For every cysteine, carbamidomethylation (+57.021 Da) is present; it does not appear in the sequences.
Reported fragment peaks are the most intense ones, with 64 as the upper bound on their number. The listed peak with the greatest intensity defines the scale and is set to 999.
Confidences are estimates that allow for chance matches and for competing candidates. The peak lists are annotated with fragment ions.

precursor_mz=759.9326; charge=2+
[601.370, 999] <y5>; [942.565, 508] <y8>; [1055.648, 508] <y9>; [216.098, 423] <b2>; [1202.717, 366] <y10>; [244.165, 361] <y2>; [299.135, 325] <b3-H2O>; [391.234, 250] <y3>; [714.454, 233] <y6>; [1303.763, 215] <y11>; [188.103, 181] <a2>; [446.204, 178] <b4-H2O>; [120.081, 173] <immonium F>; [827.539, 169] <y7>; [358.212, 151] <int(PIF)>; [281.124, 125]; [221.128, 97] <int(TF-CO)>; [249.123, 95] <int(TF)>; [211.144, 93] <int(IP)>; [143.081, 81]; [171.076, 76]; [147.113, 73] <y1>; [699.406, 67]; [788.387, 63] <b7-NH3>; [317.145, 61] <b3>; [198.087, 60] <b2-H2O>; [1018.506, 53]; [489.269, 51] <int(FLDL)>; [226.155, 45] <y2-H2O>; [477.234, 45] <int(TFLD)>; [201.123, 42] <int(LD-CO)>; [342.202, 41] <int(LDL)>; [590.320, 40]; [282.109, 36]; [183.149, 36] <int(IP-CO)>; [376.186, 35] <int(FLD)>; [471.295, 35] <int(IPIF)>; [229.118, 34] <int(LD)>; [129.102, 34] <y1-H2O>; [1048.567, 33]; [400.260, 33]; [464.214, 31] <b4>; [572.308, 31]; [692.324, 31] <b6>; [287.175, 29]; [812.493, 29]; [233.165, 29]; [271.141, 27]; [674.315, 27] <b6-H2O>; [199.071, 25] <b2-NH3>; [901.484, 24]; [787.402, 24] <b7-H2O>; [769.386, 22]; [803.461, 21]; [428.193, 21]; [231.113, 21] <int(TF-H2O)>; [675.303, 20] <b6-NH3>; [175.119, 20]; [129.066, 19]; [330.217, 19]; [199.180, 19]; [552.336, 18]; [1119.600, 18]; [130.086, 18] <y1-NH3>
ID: NTTFLDLIPIFPK
Estimated confidence: firm, 99%
Matched intensity: 87%
Backbone bonds with an ion: 10 of 12
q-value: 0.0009
Neutral mass: 1517.851 Da
Peptide ends: one end was not made by the enzyme

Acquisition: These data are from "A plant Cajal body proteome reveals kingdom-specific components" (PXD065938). This sample is of Nicotiana benthamiana origin. Experimental condition: material: leaf nuclear fractions and isolated Cajal bodies; extract: fluorescence-activated sorted nuclei and particles, crosslink reversed; method: label-free, Orbitrap Exploris 480, top20 HCD; pooled peak list. The digest was prepared with trypsin. Where isotope peaks gave a fragment's charge, it was converted to its singly charged m/z.